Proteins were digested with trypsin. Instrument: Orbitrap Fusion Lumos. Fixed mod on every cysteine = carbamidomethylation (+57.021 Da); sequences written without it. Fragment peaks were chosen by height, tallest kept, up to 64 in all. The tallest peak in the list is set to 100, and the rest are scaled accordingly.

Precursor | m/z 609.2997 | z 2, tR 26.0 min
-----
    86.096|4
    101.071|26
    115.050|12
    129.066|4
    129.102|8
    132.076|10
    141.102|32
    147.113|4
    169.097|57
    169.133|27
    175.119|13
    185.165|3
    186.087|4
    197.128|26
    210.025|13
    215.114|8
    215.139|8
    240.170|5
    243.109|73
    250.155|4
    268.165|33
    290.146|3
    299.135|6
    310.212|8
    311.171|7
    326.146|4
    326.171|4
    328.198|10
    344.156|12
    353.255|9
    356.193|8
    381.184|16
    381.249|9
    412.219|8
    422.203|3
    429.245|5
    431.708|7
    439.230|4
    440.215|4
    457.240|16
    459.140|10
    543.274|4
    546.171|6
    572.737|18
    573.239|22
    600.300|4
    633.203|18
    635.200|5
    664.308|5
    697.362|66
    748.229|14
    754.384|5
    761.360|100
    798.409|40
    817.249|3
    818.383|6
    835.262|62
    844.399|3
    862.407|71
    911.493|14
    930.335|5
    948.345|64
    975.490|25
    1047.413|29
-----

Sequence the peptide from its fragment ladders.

Precursor at m/z 609.2997 and 2+, hence neutral mass 1216.585 Da.

Stepping through the y ions from the C-terminus, beginning from water plus a proton (19.018):
y1 175.119: +156.101 = R
y2 290.146: +115.027 = D
y? 664.308: +374.162 = residues left unassigned
y? 761.360: +97.052 = P
y? 862.407: +101.047 = T
y? 975.490: +113.083 = L/I
Beyond the last y ion, up to the whole peptide (MH+): 242.10 = a mass that would fit N + Q

b ladder, starting at 1.007 for a proton, read from the N-terminus:
b? 115.050: +114.043 = perhaps N, or G + G
b? 243.109: +128.059 = Q
b? 356.193: +113.084 = L/I
b? 457.240: +101.047 = T

What the steps support is <114.043>QLTP<374.162>DR; they leave the rest open. I and L are not distinguished.

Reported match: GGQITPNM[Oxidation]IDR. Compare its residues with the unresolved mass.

- GG: calculated 114.043, observed 114.043
- NM[Oxidation]I: calculated 374.162, observed 374.162
Whole peptide: calculated 1216.587 Da, measured 1216.585.

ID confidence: 0.99
What each peak is:
- imm. L/I, 86.096
- imm. Q, 101.071
- b2, 115.050
- y1, 175.119
- a3, 215.114
- b3, 243.109
- y2, 290.146
- a4, 328.198
- b4, 356.193
- y6 2+, 381.184
- a5, 429.245
- y7 2+, 431.708
- b5-H2O, 439.230
- b5-NH3, 440.215
- b5, 457.240
- y9-H2O 2+, 543.274
- precursor-H2O 2+, 600.300
- y5, 664.308
- y6-CH4SO, 697.362
- y6, 761.360
- y7-CH4SO, 798.409
- y7-H2O, 844.399
- y7, 862.407
- y8-CH4SO, 911.493
- y8, 975.490